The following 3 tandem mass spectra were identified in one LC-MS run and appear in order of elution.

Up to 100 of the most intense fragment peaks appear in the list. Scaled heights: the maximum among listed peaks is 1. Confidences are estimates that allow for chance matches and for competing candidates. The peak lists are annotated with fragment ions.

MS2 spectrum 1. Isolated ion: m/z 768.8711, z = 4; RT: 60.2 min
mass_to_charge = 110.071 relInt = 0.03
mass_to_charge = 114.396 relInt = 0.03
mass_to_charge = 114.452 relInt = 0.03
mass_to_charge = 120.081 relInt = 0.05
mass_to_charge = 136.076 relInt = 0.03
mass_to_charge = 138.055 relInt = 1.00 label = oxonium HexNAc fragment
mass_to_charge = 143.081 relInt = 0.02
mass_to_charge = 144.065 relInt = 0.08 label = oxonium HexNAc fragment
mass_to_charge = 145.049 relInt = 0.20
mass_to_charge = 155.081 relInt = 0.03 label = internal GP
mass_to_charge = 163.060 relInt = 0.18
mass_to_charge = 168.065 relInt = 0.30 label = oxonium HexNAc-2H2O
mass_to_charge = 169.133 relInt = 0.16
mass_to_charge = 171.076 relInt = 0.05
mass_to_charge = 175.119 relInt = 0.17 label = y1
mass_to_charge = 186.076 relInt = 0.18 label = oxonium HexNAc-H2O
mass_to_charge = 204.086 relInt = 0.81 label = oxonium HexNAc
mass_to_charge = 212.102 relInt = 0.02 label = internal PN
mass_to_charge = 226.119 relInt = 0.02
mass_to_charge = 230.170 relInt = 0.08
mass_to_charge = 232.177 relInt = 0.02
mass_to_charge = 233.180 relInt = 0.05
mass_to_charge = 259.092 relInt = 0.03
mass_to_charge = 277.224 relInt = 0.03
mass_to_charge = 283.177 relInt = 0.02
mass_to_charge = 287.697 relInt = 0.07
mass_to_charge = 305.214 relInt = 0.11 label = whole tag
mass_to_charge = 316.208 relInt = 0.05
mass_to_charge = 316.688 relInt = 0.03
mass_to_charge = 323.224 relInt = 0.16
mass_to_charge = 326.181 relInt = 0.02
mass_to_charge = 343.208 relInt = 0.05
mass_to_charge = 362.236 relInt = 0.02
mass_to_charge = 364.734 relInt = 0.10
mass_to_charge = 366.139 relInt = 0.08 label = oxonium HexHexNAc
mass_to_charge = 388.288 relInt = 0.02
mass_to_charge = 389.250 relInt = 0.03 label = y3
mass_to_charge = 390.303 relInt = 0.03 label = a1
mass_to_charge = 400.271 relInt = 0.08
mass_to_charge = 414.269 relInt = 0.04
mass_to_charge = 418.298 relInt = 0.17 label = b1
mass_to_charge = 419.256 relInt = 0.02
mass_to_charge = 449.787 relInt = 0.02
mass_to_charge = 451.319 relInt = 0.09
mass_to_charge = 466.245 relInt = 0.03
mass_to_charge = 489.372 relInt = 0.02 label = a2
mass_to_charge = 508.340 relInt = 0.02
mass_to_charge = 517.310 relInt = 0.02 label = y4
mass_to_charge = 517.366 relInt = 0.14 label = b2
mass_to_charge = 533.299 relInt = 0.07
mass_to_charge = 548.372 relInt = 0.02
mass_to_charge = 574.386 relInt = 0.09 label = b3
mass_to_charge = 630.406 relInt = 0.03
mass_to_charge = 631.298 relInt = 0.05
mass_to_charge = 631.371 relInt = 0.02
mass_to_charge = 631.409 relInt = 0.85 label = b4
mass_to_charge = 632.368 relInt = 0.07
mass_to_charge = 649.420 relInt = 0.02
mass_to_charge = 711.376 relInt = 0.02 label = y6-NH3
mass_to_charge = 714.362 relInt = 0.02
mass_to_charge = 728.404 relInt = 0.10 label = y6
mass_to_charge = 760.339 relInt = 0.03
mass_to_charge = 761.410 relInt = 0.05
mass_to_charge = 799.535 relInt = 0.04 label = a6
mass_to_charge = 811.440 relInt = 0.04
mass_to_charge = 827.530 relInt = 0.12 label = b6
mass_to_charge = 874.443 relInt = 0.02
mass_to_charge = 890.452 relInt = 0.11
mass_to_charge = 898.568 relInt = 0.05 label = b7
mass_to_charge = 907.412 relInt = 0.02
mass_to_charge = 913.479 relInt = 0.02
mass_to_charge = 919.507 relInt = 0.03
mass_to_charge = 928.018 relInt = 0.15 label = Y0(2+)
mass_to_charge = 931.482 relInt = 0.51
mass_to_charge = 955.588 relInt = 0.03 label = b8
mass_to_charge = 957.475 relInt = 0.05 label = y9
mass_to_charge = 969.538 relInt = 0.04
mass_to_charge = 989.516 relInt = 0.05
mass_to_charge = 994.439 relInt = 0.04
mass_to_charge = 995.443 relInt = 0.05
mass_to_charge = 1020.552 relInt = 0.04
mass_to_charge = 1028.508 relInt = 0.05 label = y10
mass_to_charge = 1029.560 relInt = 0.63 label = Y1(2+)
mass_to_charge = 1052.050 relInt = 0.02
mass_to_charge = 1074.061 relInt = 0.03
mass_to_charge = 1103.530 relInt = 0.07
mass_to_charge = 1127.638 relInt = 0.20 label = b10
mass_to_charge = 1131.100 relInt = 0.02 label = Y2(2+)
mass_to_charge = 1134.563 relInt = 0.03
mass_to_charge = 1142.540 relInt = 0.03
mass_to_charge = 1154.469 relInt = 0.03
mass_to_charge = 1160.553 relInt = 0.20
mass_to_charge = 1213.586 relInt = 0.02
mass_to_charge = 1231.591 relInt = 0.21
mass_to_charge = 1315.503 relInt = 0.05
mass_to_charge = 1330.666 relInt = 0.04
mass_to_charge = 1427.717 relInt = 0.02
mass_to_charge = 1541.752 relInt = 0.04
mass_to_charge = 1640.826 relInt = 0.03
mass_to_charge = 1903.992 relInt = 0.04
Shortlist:
- (tmtpro)-LVGGPVAGGDPN(HexNAc2Hex5)QTIR picked at isotope +1 | 90%

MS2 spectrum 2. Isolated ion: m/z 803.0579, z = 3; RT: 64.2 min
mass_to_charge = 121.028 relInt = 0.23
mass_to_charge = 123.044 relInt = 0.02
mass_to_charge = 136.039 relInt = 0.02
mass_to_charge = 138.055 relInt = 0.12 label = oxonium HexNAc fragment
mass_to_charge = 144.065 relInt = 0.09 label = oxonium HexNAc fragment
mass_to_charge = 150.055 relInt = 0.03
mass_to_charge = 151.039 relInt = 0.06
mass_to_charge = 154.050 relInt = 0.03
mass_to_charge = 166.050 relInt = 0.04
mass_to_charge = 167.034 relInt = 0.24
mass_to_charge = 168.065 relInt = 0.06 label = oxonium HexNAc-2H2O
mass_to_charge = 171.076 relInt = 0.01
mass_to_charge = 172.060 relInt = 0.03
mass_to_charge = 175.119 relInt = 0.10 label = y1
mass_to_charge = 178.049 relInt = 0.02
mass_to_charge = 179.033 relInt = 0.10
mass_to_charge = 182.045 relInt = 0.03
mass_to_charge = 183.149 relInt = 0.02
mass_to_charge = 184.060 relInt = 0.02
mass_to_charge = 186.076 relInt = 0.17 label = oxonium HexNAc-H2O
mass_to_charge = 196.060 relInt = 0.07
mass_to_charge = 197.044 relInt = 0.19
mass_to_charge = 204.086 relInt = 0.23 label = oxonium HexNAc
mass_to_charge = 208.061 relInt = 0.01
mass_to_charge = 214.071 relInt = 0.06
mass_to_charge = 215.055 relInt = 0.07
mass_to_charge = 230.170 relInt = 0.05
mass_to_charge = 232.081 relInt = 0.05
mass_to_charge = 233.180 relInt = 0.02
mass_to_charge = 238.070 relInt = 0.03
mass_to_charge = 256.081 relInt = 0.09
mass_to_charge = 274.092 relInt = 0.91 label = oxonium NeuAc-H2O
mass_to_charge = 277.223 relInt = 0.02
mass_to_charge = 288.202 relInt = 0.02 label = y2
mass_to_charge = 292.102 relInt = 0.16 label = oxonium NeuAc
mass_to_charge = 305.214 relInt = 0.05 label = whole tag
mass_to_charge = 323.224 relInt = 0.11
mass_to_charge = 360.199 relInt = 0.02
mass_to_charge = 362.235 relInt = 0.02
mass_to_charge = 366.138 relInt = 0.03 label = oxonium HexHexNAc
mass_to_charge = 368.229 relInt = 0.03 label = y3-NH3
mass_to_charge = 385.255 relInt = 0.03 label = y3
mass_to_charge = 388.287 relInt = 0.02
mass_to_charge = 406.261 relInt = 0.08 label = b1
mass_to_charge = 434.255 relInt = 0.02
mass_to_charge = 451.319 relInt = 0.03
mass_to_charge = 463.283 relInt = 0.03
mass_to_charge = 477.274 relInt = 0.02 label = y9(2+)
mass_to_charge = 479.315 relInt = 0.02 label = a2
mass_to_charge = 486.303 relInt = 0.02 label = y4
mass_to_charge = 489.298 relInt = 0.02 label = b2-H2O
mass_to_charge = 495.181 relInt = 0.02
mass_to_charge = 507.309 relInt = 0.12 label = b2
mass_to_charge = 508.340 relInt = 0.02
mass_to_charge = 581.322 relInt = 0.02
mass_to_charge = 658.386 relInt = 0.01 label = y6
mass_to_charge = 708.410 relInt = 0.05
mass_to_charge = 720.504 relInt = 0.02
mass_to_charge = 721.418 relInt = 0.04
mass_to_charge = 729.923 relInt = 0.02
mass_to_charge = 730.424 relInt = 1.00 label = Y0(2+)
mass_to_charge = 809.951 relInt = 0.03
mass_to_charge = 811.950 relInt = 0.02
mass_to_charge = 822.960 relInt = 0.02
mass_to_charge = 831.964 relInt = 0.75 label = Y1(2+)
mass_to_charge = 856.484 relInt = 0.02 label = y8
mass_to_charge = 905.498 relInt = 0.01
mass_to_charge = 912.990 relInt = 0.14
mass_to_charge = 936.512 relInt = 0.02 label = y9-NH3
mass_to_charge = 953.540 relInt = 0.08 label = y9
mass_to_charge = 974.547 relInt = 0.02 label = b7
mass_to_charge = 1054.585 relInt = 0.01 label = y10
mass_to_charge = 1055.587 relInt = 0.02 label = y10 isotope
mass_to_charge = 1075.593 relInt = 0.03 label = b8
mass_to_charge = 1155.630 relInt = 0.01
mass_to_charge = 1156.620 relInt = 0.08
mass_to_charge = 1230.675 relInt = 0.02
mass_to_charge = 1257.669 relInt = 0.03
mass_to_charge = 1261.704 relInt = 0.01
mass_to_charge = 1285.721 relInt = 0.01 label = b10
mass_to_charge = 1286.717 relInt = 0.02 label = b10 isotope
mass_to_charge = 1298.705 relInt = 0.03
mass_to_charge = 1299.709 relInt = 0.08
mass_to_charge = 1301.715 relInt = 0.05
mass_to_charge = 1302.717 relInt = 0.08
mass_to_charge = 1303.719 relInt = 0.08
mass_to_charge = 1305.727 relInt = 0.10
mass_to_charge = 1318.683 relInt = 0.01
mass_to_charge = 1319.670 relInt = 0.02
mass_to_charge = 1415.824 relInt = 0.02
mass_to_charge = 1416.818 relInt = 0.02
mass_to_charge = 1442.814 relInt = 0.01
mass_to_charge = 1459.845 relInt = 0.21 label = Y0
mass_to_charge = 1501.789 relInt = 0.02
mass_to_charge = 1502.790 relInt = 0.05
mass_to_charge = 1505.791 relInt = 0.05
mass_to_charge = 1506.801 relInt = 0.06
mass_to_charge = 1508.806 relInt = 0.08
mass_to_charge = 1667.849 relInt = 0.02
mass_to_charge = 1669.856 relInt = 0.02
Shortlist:
- (tmtpro)-TTPPTTATPIR plus O-linked sugar of composition HexNAc1Hex1NeuAc2 (+947.323 Da), site not determined | 90%

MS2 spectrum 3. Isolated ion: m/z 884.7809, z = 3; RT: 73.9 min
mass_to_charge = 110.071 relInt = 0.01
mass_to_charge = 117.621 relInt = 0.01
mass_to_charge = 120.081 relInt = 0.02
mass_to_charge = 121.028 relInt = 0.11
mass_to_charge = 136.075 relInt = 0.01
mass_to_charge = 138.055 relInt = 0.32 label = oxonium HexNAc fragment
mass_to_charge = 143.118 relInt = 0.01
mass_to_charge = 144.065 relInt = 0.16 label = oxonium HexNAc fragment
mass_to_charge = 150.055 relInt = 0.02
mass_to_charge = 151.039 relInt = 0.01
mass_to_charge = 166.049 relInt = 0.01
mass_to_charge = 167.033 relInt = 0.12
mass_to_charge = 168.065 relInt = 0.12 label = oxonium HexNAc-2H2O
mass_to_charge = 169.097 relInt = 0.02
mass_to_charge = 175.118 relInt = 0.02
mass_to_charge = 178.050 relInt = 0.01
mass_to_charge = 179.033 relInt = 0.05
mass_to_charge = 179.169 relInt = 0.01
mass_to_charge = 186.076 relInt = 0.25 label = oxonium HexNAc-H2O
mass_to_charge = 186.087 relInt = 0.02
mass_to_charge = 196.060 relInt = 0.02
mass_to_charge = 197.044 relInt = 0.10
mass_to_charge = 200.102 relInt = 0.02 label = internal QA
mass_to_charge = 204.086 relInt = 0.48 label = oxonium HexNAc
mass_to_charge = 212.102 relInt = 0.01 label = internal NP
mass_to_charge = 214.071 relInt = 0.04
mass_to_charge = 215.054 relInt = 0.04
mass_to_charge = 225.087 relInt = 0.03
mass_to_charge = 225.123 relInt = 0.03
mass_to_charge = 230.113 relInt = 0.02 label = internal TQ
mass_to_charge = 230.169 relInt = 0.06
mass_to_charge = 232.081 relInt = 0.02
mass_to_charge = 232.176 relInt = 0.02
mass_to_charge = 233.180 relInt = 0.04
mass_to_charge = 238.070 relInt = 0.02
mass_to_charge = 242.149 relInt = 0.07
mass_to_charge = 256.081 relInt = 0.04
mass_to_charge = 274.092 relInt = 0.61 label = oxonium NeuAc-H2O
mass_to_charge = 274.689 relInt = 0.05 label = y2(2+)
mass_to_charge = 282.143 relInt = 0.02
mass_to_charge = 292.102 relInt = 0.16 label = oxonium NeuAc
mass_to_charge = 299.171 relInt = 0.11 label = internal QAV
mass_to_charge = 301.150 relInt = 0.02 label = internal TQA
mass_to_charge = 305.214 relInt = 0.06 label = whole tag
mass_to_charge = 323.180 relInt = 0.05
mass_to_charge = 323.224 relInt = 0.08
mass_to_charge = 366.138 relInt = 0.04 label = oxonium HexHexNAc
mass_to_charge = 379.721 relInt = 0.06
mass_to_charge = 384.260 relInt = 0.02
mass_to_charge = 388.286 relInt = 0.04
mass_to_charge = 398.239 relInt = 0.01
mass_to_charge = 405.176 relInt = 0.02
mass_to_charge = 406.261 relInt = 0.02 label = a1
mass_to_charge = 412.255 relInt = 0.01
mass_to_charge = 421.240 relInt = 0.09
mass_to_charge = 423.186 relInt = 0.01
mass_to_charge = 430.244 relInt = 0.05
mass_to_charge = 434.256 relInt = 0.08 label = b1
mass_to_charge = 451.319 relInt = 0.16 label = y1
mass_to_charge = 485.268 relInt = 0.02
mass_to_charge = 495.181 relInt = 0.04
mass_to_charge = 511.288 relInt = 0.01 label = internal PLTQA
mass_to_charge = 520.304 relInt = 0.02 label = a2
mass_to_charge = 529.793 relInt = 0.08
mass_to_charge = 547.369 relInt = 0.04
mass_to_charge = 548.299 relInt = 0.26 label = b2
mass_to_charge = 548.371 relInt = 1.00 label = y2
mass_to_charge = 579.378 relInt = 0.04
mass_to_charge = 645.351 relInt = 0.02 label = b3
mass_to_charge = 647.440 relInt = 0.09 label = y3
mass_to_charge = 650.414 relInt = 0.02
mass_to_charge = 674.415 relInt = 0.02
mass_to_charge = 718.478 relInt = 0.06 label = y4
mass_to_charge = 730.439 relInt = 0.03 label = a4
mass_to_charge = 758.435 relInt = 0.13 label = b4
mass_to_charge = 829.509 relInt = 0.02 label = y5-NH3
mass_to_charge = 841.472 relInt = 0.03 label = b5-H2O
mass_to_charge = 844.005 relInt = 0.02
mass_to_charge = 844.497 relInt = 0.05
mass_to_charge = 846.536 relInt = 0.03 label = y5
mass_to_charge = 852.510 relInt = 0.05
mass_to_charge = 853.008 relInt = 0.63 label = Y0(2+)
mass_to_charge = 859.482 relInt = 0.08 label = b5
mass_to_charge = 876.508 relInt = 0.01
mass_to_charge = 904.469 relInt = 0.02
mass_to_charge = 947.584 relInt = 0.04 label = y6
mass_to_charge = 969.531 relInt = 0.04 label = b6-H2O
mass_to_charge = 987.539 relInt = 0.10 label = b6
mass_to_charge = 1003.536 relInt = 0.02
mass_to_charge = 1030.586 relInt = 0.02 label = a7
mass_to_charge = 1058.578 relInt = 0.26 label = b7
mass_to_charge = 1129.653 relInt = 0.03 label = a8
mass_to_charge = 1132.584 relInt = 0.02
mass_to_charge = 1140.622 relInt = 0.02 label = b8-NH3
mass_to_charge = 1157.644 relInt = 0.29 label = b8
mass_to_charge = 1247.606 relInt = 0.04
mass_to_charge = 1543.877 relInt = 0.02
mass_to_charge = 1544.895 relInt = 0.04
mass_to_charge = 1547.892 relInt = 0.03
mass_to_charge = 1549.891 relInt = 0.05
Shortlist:
- (tmtpro)-ENPLT(O-HexNAc1Hex1NeuAc2)QAVPK(tmtpro) | 90%

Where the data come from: Sample source (organism): Homo sapiens. For digestion, trypsin was used. Acquisition details: instrument Orbitrap Exploris 480, fragmentation HCD.